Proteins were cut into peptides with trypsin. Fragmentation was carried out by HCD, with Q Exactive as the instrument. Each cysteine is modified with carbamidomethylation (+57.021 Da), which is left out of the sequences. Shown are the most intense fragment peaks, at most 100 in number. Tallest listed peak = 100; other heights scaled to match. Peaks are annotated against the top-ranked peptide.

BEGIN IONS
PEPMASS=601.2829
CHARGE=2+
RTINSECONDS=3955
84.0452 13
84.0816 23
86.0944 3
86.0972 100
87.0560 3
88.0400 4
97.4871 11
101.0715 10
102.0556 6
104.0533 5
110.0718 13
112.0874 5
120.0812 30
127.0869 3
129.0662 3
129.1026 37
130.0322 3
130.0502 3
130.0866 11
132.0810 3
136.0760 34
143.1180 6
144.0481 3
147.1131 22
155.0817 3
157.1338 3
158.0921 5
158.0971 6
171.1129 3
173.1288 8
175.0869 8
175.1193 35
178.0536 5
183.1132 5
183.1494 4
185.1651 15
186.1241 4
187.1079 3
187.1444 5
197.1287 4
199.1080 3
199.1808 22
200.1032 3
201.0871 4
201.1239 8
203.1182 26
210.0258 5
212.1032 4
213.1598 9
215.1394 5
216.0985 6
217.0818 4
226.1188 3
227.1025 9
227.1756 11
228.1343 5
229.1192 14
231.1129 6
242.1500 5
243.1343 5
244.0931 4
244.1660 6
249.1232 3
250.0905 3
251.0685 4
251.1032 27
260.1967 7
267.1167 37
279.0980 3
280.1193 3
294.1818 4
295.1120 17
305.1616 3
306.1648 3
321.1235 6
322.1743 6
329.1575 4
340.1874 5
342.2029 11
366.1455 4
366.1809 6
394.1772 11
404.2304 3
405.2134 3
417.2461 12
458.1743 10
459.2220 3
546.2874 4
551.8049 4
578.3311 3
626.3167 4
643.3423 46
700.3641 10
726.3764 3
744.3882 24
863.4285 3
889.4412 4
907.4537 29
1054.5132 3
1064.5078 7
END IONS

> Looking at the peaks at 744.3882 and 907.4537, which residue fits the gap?
The difference is 163.0655, which corresponds to tyrosine (Y), residue mass 163.0633.

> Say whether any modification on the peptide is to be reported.
Yes, the peptide carries oxidation on M1.

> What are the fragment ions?
  175.1193 y1
  417.2461 y3
  546.2874 y4
  643.3423 y5
  322.1743 y5++
  744.3882 y6
  907.4537 y7
  1054.5132 y8
  295.1120 b2
  458.1743 b3
  158.0921 y1-NH3
  626.3167 y5-NH3
  726.3764 y6-H2O
  889.4412 y7-H2O
  231.1129 b2-CH4SO
  394.1772 b3-CH4SO
  267.1167 a2
  171.1129 int(TP-CO)
  199.1080 int(TP)
  215.1394 int(EI-CO)
  227.1025 int(PE)
  243.1343 int(EI)
  340.1874 int(PEI)
  84.0452 imm E-H2O
  86.0972 imm L/I
  102.0556 imm E
  104.0533 imm M
  112.0874 imm R-NH3
  120.0812 imm F
  136.0760 imm Y

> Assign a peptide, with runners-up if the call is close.
* M[Oxidation]FYTPEIER, 99%

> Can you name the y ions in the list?
y1, y3, y4, y5, y6, y7 and y8.